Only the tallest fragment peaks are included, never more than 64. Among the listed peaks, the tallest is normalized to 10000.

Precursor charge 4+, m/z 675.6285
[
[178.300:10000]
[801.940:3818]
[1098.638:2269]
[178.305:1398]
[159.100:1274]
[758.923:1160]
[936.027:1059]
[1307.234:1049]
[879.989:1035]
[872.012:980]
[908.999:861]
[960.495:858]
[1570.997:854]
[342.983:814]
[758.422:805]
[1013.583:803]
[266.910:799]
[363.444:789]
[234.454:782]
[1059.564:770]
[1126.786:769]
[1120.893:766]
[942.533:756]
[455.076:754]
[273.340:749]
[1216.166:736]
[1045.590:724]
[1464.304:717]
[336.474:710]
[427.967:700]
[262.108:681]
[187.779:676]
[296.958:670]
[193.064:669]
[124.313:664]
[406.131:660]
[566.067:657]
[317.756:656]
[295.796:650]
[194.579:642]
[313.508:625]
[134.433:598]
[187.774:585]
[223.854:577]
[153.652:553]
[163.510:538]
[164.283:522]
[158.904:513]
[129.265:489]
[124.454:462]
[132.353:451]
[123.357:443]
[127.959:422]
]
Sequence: AVVIVDDRGRSTGKGIVEFASKPAAR
Probability: 0.60
Lower-ranked matches: n/a
Identified fragments: z1 (159.100); z15 2+ (758.422); z15 2+ iso1 (758.923); z16 2+ (801.940); z17 2+ (879.989); c9 (942.533); z9 (960.495); z10 (1059.564); c10 (1098.638)

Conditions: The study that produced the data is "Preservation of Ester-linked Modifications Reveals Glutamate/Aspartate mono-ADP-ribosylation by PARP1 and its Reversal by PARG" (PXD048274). The sample comes from Homo sapiens. Sample conditions: strain: U2OS; material: cells; genotype: HPF1 knockout; treatment: hydrogen peroxide; dose: 2 mM; time: 10 min; extract: nuclear soluble fraction, mono-ADP-ribose peptide enrichment. For digestion, trypsin was used. The instrument in this experiment was Orbitrap Fusion Lumos; ions were fragmented by ETD.